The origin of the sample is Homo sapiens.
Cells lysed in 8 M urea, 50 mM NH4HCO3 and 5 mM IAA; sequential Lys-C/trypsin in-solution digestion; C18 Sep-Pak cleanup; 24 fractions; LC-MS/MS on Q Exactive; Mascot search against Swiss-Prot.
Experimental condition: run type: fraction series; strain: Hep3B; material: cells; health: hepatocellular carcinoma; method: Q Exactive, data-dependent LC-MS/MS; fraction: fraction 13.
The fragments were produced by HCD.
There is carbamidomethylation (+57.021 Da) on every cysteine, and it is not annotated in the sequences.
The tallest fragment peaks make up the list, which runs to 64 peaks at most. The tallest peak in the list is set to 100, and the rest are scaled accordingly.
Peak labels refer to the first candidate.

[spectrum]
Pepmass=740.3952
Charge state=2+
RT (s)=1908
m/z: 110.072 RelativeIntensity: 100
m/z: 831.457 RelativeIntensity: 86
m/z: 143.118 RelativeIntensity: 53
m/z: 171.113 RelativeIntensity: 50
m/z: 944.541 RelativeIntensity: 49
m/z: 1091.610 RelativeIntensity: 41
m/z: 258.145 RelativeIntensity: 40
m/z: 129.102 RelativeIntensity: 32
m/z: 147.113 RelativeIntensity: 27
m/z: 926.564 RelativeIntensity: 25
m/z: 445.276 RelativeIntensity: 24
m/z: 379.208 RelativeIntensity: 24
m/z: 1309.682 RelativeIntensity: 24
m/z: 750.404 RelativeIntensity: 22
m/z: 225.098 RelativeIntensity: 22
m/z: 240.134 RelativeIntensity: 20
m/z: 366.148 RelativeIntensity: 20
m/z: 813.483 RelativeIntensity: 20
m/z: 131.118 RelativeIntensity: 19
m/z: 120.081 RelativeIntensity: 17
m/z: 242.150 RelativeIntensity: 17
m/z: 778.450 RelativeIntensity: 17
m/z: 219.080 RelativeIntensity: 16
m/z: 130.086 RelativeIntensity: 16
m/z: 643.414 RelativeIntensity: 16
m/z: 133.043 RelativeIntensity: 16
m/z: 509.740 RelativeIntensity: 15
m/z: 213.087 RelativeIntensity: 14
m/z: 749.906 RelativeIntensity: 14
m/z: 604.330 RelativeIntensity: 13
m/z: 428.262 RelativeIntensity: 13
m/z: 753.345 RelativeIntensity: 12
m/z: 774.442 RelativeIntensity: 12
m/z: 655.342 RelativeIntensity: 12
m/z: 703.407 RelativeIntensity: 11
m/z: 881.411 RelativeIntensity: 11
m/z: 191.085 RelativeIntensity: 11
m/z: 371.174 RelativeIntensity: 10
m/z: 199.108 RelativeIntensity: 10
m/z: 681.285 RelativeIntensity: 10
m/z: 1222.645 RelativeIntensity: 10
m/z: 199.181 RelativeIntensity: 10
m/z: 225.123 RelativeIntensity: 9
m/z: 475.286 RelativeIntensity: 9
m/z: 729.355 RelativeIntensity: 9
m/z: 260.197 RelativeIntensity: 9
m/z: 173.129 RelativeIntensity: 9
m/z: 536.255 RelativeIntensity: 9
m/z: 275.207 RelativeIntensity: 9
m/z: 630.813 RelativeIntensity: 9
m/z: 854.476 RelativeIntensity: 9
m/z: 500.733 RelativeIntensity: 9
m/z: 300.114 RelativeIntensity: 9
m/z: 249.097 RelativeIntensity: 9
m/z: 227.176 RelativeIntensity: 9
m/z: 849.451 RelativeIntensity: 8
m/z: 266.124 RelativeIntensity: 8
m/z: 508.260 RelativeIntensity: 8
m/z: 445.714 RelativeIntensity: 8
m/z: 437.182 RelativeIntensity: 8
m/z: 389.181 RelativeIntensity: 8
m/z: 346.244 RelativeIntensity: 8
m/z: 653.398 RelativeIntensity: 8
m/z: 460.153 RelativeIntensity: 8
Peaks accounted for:
147.11 y1
275.21 y2
346.24 y3
475.29 y4
604.33 y5
774.44 y7
831.46 y8
944.54 y9
1091.61 y10
1222.65 y11
1309.68 y12
655.34 y12²⁺
171.11 b2
258.15 b3
389.18 b4
536.26 b5
129.10 y1-H2O
130.09 y1-NH3
379.21 y7-NH3²⁺
240.13 b3-H2O
371.17 b4-H2O
143.12 a2
508.26 a5
191.09 internal-SM-CO
219.08 internal-SM
242.15 internal-LGA
366.15 internal-SMF
120.08 imm(F)
Peptide candidates:
#1 AVSMFLGAVEEAKK | 0.99
Mods: none; Explained intensity: 55%; Bonds covered: 11 of 13; From protein: Alpha-aminoadipic semialdehyde dehydrogenase (ALDH7A1, P49419); Location: 377-390; Neutral mass: 1478.776 Da; Residues whose order the peaks leave open: A1-V2, A8-V9